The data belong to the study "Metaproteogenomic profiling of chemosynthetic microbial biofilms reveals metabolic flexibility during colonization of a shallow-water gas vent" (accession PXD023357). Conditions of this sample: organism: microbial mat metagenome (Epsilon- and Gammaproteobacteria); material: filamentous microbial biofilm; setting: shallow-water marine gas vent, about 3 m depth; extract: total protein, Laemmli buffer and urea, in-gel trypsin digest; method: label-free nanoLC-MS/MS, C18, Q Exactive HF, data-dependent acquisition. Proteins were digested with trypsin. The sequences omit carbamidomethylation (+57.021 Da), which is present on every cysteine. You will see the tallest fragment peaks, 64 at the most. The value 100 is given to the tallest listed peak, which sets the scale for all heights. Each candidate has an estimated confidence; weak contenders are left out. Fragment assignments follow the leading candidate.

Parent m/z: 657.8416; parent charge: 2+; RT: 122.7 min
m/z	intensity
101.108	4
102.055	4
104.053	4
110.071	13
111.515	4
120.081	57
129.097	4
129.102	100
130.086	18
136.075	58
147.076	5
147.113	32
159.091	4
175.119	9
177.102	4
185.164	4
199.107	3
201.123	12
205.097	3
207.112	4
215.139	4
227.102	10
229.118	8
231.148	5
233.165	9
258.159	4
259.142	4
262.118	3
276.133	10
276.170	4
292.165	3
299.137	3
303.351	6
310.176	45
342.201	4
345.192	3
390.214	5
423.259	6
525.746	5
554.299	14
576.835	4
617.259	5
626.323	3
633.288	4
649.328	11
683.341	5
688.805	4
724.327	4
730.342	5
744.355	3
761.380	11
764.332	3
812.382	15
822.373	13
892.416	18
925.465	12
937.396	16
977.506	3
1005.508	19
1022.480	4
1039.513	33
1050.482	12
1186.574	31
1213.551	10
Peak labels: y1 +K (147.11) | y2 +Y (310.18) | y3 +L (423.26) | y4 +M (554.30) | y5 +E (683.34) | y6 +E (812.38) | y7 +L (925.47) | y8 +N (1039.51) | y9 +F (1186.57) | b2 +KF (276.17) | b3 +N (390.21) | b6 +LEE (761.38) | b7 +M (892.42) | b8 +L (1005.51) | y1-H2O (129.10) | y1-NH3 (130.09) | y2-H2O (292.17) | y8-NH3 (1022.48) | b2-H2O (258.16) | b2-NH3 (259.14) | b6-NH3 (744.36) | a1 (101.11) | a8 (977.51) | precursor-NH3^2 (649.33) | int(FN) (262.12) | imm. E (102.06) | imm. M (104.05) | imm. F (120.08) | imm. Y (136.08)
Ranking: {"KFNLEEMLYK": "firm, 99%"}
Matched intensity: 71%
Backbone bonds with an ion: 9 of 9
Measured neutral mass: 1313.669 Da
Order not fixed by the main ion series: none
Likely also present: SSFGFAYYLDTCKEER/3 at m/z 658.30, with y1 (175.12) | y6 (822.37) | y7 (937.40) | y8 (1050.48) | y9 (1213.55)